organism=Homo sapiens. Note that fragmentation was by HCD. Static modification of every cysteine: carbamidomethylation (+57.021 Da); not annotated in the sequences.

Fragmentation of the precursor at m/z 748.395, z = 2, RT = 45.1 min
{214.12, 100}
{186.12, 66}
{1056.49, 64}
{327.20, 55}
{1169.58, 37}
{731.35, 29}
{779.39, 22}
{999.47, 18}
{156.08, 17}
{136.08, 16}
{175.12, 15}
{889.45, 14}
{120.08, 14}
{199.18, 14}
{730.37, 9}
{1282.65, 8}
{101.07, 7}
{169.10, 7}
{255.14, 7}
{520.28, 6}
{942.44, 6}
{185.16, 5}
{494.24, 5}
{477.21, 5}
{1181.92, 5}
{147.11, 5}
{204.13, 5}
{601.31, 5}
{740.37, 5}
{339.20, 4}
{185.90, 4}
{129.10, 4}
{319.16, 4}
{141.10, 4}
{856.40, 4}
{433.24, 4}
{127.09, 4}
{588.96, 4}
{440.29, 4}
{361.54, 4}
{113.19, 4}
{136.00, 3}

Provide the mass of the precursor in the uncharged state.
It is 1494.775 Da, since (m/z − 1.00728) × 2 gives that value.

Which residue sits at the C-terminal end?
Lysine, symbol K.

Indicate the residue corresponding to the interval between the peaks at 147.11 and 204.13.
Subtraction gives 57.02, which matches the residue mass of glycine (G) (57.02).

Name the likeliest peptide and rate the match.
NVILGGYGTTSTAGGK
Est. probability: 90%
Not ruled out: nothing close

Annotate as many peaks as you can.
y(1): 147.11
y(2): 204.13
y(5): 433.24
y(6): 520.28
y(9): 779.39
y(10): 942.44
y(11): 999.47
y(12): 1056.49
y(13): 1169.58
b(2): 214.12
b(3): 327.20
b(4): 440.29
y(1)-H2O: 129.10
a(2): 186.12
imm. Y: 136.08

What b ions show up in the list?
b2, b3 and b4.

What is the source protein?
NAD(P) transhydrogenase, mitochondrial (NNT, Q13423), residues 886 to 901.